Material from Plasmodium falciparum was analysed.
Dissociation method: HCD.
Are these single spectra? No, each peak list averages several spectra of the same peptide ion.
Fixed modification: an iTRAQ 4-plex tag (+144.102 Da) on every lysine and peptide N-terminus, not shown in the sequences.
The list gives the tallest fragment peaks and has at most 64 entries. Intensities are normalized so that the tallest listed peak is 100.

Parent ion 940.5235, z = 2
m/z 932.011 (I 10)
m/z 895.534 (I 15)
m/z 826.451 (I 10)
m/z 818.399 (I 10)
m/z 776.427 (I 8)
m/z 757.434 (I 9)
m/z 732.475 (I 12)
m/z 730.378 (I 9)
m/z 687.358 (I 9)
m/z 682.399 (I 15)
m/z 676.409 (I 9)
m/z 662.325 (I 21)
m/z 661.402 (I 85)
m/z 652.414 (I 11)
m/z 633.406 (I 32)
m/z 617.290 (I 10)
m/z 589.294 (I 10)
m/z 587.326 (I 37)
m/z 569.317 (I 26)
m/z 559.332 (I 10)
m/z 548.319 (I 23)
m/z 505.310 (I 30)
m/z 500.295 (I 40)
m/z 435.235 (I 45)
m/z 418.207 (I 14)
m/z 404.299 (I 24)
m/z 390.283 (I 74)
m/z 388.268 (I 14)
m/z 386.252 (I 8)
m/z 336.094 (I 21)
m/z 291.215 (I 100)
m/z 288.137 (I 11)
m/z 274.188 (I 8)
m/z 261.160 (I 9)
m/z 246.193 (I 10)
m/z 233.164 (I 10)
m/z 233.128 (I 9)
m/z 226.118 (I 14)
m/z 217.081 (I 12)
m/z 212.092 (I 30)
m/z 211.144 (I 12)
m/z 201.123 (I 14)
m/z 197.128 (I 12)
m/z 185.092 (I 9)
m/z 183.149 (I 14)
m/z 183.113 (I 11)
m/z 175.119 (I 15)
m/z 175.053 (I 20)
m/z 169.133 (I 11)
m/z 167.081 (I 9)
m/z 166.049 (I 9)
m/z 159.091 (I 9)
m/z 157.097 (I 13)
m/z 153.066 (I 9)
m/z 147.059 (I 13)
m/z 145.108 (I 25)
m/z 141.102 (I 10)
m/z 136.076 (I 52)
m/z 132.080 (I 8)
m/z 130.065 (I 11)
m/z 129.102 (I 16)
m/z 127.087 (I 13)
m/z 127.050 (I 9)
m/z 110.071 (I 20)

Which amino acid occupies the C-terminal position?
Arginine, symbol R.

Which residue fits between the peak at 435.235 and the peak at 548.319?
gap=113.084; residue=leucine or isoleucine (L/I); residue mass=113.084

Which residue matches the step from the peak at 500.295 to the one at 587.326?
It works out to 87.031, which fits serine (S) (residue mass 87.032).

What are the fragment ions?
mz,ion
175.119,y1+
435.235,y3+
548.319,y4+
661.402,y5+
776.427,y6+
386.252,b3+
500.295,b4+
587.326,b5+
757.434,b7+
418.207,y3-NH3+
569.317,b5-H2O+
682.399,b6-H2O+
826.451,b8-H2O+
559.332,a5+
932.011,precursor-NH3++
136.076,immonium Y
145.108,whole tag

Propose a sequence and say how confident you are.
1. ALGNSLGSLFDILPYR [0.99]

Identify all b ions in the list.
b3, b4, b5 and b7.